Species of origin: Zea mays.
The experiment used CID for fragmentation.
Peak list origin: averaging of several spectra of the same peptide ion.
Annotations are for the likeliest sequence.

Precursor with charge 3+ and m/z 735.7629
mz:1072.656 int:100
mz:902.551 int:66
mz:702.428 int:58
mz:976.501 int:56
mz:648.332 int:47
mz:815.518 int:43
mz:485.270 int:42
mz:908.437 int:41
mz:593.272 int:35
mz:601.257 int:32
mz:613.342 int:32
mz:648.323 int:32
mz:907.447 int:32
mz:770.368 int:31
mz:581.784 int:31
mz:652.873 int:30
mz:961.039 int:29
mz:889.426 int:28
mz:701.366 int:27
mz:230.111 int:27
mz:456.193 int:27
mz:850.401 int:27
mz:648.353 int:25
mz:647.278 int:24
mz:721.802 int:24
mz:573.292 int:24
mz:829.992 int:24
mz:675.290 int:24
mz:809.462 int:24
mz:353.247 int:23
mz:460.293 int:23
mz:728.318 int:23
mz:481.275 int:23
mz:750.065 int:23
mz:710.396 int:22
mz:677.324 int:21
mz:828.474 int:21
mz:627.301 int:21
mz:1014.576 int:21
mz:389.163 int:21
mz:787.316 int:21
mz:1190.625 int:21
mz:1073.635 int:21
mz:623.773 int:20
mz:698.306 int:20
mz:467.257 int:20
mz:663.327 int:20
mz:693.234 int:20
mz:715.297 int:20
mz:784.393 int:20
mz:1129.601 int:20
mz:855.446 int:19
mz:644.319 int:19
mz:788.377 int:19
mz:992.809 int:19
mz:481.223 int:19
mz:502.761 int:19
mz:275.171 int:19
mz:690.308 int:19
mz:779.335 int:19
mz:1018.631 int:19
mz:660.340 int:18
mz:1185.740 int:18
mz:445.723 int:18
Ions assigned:
y7 815.518
y8 902.551
y10 1072.656
y11 1185.740
b8 907.447
b11 1190.625
Top candidate: TITSQFQTILGISLIEILSK (prob. 90%)
PTMs: none
Cleavages seen: 6 of 19
Stretches of unproven order: T1-T8, L14-K20